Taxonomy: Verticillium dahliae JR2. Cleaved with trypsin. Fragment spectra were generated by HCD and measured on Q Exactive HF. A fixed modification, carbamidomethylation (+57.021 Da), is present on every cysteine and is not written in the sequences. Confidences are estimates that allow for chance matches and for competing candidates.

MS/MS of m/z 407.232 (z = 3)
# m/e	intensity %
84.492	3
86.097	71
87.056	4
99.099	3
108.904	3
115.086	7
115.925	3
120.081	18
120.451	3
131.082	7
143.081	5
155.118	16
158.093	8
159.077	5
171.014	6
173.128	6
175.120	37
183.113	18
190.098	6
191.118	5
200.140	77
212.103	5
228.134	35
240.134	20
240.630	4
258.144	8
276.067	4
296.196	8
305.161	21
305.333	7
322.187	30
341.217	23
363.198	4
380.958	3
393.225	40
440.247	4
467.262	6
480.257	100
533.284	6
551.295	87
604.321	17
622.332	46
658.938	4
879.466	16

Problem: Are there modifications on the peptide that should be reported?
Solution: No, nothing to report.

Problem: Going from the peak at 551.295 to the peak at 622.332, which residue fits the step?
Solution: The gap amounts to 71.037; the matching residue is alanine (A) at residue mass 71.037.

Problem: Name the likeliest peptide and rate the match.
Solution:
  NLIGSLAASAFR (99%)

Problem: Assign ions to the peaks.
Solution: 175.12: y1 | 322.19: y2 | 393.23: y3 | 480.26: y4 | 240.63: y4++ | 551.30: y5 | 622.33: y6 | 879.47: y9 | 228.13: b2 | 341.22: b3 | 158.09: y1-NH3 | 305.16: y2-NH3 | 533.28: y5-H2O | 604.32: y6-H2O | 467.26: b5-H2O | 87.06: a1 | 200.14: a2 | 115.09: internal-AA-CO | 131.08: internal-AS-CO | 143.08: internal-AA | 159.08: internal-AS | 240.13: internal-IGS-H2O | 258.14: internal-IGS | 86.10: imm. L/I | 120.08: imm. F

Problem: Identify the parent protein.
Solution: Velvet domain-containing protein (BJF96_g4857, A0AA44WIH9), residues 333 to 344 (shared; other genes: 1).

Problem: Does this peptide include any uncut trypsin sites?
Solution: Zero.

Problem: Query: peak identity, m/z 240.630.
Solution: m/z 240.630 is identified as y4++, representing the last 4 residues (SAFR), charge 2+.